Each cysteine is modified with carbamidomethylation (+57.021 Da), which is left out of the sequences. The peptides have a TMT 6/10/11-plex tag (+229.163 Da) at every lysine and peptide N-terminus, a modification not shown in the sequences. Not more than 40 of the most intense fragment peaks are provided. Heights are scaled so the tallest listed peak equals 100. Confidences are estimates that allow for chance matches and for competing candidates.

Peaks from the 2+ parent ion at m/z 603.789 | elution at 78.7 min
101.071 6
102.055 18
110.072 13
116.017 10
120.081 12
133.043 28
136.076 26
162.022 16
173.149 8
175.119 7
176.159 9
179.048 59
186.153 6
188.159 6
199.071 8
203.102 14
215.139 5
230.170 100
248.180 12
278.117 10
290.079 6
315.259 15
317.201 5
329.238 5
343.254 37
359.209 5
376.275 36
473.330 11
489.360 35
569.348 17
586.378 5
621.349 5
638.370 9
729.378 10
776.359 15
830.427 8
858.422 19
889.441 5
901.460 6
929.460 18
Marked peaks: 179.048 [y1], 278.117 [y2], 343.254 [b1], 569.348 [b3], 729.378 [b4], 858.422 [b5], 929.460 [b6], 315.259 [a1], 830.427 [a5], 901.460 [a6], 102.055 [E immonium], 133.043 [C(cam) immonium], 230.170 [intact tag]
Interpretation: LPECEAVC
Certainty: secure, 99%
Modified residues: only the fixed ones
Calculated monoisotopic mass: 1205.5623 Da
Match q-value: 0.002
Protein: Haptoglobin (LOC100067869, F6XWM5)
Residues: 102-109
Organism: Equus caballus
Precursor neutral mass: 1205.563 Da
Termini: one end was not made by the enzyme

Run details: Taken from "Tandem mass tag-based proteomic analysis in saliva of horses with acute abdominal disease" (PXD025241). The sample was prepared from Equus caballus. Enzyme used for proteolysis: trypsin. Data were collected on Q Exactive Plus.